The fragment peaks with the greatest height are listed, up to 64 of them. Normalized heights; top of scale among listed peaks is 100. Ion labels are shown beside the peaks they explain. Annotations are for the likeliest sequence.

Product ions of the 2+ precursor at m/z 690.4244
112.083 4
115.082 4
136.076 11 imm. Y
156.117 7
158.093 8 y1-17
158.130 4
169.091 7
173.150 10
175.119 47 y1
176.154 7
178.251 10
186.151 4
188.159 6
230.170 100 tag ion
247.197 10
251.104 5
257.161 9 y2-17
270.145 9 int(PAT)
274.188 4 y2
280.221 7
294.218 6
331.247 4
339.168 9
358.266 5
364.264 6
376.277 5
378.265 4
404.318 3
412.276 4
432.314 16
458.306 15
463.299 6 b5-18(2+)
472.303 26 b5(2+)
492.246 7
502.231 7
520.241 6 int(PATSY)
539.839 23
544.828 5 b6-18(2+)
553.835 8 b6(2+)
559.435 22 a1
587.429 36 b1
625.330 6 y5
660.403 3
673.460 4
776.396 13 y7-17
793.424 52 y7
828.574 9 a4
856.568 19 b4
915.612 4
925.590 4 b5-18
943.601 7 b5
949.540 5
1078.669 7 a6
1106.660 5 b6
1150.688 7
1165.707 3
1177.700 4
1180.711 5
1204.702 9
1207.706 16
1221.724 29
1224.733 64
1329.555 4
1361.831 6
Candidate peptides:
  [+229.1629]-K[+229.1629]PATSYVR (confidence 99%)
Calculated monoisotopic mass: 1378.8338 Da | Error: +0.3 ppm | Share of listed intensity explained: 54% | Bonds covered: 6 of 7 | Protein: Large ribosomal subunit protein eL28 (RPL28, P46779) | Species: Homo sapiens | Measured neutral mass: 1378.834 Da

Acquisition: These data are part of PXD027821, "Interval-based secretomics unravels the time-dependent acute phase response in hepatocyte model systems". The sample derives from Homo sapiens. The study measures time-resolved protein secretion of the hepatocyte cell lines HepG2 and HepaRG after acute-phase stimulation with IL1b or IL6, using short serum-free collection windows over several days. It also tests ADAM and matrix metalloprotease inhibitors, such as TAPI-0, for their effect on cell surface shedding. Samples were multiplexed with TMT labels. Cleavage enzyme: trypsin. Tandem mass spectra were obtained on Q Exactive.